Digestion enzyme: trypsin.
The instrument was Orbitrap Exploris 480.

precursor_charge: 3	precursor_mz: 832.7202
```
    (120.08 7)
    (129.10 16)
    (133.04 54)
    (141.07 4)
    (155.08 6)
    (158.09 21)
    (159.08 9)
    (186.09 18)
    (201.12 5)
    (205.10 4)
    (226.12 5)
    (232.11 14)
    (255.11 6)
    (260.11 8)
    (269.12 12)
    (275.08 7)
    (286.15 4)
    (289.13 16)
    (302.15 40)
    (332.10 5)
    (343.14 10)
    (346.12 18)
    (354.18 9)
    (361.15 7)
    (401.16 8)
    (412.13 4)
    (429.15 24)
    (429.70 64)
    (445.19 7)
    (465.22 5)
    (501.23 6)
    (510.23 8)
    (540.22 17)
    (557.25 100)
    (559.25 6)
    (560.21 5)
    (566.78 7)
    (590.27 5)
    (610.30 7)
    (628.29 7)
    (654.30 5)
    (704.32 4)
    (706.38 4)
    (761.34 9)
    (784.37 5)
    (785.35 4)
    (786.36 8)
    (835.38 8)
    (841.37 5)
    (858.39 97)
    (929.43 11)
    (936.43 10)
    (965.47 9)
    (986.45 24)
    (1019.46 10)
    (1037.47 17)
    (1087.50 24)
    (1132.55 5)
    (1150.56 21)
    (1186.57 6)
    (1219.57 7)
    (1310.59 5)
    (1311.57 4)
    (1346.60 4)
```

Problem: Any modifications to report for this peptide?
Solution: Yes. Present: carbamidomethylation on C3, carbamidomethylation on C11 and carbamidomethylation on C19.

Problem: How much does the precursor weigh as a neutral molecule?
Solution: 2495.139 Da, i.e. (m/z − 1.00728) × 3.

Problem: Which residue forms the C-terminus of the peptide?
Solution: W, tryptophan.

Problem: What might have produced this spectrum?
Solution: NAC(+57.02)VDKFTTLC(+57.02)VTGAPGNC(+57.02)KPW - very strong, 99%

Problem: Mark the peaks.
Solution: PGNC(+57.02)K internal (557.25), y7+ (858.39), y7++ (429.70), C(cam) immonium (133.04), y2+ (302.15), y9+ (986.45), y10+ (1087.50), PGNC(+57.02) internal (429.15), a2+ (158.09), b10+ (1150.56), b3+ (346.12), b2+ (186.09), b9+ (1037.47), C(+57.02)K internal (289.13), C(+57.02)V-CO internal (232.11), PGN internal (269.12), y8+ (929.43), C(+57.02)VT-H2O internal (343.14), b9-H2O+ (1019.46), b8+ (936.43), y6+ (761.34), TG internal (159.08), b9-H2O++ (510.23), b7+ (835.38), C(+57.02)V internal (260.11), b4+ (445.19), F immonium (120.08), NC(+57.02) internal (275.08), C(+57.02)VT internal (361.15), b10-H2O++ (566.78), PG internal (155.08), y11+ (1186.57), b10-H2O+ (1132.55), VT internal (201.12), y4+ (590.27), y7-NH3+ (841.37), GNC(+57.02) internal (332.10), PGNC(+57.02)KP internal (654.30), b5+ (560.21), b11+ (1310.59), GAP internal (226.12), b14++ (784.37), y8++ (465.22), y1+ (205.10), y12+ (1346.60), y5+ (704.32), TG-H2O internal (141.07)